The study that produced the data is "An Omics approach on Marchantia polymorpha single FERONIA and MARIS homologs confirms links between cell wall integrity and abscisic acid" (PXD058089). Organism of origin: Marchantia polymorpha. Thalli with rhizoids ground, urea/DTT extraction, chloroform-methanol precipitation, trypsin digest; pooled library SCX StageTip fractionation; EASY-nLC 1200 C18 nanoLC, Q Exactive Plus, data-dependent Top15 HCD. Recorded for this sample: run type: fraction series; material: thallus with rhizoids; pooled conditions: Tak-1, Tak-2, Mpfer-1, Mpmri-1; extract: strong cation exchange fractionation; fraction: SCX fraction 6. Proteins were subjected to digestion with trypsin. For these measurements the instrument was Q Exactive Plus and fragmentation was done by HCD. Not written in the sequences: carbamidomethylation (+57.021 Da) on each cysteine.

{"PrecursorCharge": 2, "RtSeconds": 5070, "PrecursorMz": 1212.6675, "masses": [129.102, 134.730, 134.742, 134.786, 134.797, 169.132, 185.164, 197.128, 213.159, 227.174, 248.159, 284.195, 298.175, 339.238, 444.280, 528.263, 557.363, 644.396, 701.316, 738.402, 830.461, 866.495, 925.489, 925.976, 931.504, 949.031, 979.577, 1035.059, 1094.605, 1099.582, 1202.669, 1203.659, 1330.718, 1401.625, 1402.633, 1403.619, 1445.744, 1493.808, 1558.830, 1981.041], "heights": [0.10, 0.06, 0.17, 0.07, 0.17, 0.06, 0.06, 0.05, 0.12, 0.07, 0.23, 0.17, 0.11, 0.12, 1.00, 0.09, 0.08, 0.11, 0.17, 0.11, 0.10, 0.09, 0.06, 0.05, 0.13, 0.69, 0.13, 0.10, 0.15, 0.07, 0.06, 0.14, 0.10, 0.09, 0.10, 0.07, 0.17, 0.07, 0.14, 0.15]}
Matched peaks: y2 (248.159), y4 (444.280), y5 (557.363), y6 (644.396), y8 (830.461), y9 (931.504), y12 (1202.669), y13 (1330.718), y14 (1445.744), y15 (1558.830), y18^2 (949.031), y20^2 (1035.059), y21^2 (1099.582), b2 (227.174), b5 (528.263), b7 (738.402), b8 (866.495), b9 (979.577), b10 (1094.605), b14 (1493.808), b19 (1981.041), y1-18 (129.102), b18-17^2 (925.976), precursor-18^2 (1203.659), internal PV-28 (169.132), internal PV (197.128), internal SLP (298.175), internal PLK (339.238)
Ranked matches:
1. LLEGDPLKIDQSALTGESLPVTK [99%]
Mods: none; Formula: C107H182N26O37; Calculated mass: 2423.3159 Da; Mass error: +1.9 ppm; Intensity explained: 77%; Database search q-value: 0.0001; Observed mass: 2423.320 Da